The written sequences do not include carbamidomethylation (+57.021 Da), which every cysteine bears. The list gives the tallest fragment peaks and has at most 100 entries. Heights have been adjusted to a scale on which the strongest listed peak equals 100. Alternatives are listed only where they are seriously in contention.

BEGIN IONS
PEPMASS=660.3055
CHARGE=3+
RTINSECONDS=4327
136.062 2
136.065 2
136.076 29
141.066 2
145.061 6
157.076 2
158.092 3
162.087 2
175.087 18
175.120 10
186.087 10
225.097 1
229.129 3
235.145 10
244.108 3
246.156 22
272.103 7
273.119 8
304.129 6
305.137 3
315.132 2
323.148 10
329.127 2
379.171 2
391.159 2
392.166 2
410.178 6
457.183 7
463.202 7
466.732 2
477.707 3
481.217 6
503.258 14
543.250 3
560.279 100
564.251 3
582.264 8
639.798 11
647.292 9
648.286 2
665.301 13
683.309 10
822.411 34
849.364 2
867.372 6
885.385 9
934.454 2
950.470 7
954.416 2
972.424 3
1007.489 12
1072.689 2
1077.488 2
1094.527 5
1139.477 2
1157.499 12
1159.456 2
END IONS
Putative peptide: none found
Observed mass: 1977.895 Da

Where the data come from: The sample analysed here came from Caenorhabditis elegans. Experimental condition: material: whole animals, neuronal proteins labelled by TurboID; genotype: pkc-1(nj3) loss of function; pan-neuronal TurboID; time: young adult; extract: streptavidin-enriched proteins, phosphopeptides. The digestion used trypsin. The instrument was Q Exactive HF, and the fragmentation method was HCD.